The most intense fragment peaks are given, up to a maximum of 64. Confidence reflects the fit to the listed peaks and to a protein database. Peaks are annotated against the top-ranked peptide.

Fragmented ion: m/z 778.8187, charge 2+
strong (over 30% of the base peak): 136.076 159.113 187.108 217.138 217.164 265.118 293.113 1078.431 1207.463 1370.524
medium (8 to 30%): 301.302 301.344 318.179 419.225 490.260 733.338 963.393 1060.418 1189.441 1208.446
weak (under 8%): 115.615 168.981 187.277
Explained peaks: 318.179 [y3], 419.225 [y4], 490.260 [y5], 733.338 [y7], 963.393 [y9], 1078.431 [y10], 1207.463 [y11], 1370.524 [y12], 187.108 [b2], 1060.418 [y10-H2O], 1189.441 [y11-H2O], 159.113 [a2], 265.118 [internal YE-CO], 293.113 [internal YE], 136.076 [immonium Y]
Leading candidate: SVYEDDDNEATGNK (99%)
PTMs: none | Elemental formula: C62H93N17O30 | Theoretical neutral mass: 1555.6274 Da | Error: -2.9 ppm | Intensity explained: 72% | Bond coverage: 8 of 13 | Residues whose order the peaks leave open: S1-V2, N8-E9, G12-K14

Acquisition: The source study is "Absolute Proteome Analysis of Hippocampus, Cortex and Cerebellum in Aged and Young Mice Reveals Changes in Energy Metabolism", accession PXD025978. The specimen is from Mus musculus. Sample details: strain: C57BL/10J; extract: SDS lysate, MED FASP LysC and trypsin digest. Digest: trypsin. Acquisition: HCD on Q Exactive HF.